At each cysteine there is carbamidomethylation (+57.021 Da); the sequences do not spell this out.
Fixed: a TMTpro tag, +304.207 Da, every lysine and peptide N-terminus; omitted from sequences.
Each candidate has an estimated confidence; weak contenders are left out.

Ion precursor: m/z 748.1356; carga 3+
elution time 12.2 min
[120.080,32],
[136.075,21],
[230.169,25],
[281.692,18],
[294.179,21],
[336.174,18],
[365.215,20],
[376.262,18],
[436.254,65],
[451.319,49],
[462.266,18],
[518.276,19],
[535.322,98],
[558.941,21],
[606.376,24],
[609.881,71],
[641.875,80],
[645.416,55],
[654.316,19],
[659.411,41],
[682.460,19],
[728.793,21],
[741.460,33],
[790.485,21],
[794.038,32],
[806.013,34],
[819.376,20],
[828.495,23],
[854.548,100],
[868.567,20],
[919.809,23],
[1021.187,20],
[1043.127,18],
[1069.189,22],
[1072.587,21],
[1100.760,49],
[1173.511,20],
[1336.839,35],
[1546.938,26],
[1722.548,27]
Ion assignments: y(12)++ at 806.013; y(13)++ at 854.548; b(1) at 436.254; b(2) at 535.322; b(5) at 828.495; internal VPP at 294.179
Call: MVPPVQVSPLIKLGR (fairly high)
Molecular formula: C91[13C]14H182N22[15N]4O24S
Precursor error: -1.9 ppm
Share of listed intensity explained: 26%
Bonds covered: 4 of 14
From protein: ATP synthase F(0) complex subunit e, mitochondrial (ATP5ME, P56385)
Organism: Homo sapiens
Order not shown by the fragments: P4-V5, Q6-R15

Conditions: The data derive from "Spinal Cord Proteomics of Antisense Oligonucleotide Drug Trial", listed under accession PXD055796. The sample material stems from Homo sapiens. Conditions of this sample: run type: fraction series; material: spinal cord tissue; extract: high-pH reversed-phase peptide fraction; fraction: 60. Enzyme used for proteolysis: trypsin. Fragmentation by HCD; spectra measured on Orbitrap Astral.